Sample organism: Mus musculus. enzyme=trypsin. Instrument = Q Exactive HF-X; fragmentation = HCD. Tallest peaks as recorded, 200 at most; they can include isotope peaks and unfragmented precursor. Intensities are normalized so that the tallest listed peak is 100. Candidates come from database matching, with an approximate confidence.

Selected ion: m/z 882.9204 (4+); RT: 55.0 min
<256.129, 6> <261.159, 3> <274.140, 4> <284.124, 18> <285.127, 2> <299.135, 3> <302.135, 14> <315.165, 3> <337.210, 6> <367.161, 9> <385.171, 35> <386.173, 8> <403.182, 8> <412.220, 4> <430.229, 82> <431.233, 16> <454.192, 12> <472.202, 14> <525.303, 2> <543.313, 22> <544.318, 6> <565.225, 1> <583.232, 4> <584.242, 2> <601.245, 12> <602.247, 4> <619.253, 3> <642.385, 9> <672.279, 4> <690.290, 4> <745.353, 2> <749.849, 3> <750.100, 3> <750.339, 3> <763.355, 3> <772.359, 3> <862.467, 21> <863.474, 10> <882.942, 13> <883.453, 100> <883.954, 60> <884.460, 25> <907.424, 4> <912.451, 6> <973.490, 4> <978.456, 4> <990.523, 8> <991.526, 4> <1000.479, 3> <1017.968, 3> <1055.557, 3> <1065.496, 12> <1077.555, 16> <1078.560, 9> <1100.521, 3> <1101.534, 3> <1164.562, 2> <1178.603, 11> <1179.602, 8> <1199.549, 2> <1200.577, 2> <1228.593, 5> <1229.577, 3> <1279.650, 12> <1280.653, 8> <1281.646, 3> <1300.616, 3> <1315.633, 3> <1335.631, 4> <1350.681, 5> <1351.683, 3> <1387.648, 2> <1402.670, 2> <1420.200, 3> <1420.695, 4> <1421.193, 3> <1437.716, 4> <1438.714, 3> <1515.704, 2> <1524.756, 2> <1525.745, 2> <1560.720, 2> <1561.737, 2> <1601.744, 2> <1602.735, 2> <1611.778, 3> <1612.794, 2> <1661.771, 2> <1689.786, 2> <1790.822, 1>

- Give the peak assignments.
  430.229 [y4] | 385.171 [b4-18] | 543.313 [y5] | 862.467 [y8] | 284.124 [b3-18] | 431.233 [y4 M+1] | 1077.555 [y10] | 302.135 [b3] | 472.202 [b5-18] | 1279.650 [y12] | 601.245 [b6-18] | 1178.603 [y11] | 863.474 [y8 M+1] | 1078.560 [y10 M+1] | 642.385 [y6] | 1280.653 [y12 M+1] | 990.523 [y9] | 1179.602 [y11 M+1] | 386.173 [b4-18 M+1] | 403.182 [b4] | 544.318 [y5 M+1] | 1350.681 [y13] | 690.290 [b7] | 1420.695 [y28^2 M+1] | 412.220 [y4-18] | 973.490 [y9-17] | 274.140 [a3] | 991.526 [y9 M+1] | 602.247 [b6-18 M+1] | 672.279 [b7-18] | 1437.716 [y14] | 1611.778 [y16] | 619.253 [b6] | 1281.646 [y12 M+2] | 315.165 [y3-18] | 1351.683 [y13 M+1] | 1438.714 [y14 M+1] | 1421.193 [y28^2 M+2] | 1420.200 [y28^2] | 299.135 [internal PNS] | 525.303 [y5-18] | 1602.735 [b16 M+1] | 285.127 [b3-18 M+1] | 1612.794 [y16 M+1] | 1524.756 [y15] | 1601.744 [b16]

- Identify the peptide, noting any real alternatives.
  [Acetyl]-SATTSEAPNSAVSREASTQSSSATTSQGYVLPEGK (0.99)

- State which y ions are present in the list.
  y4, y5, y6, y8, y9, y10, y11, y12, y13, y14, y15, y16 and y28.

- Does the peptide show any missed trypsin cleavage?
  It contains 1, located after R14.

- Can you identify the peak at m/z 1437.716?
  m/z 1437.716 is assigned as y14, that is, the last 14 residues (SATTSQGYVLPEGK), charge 1+.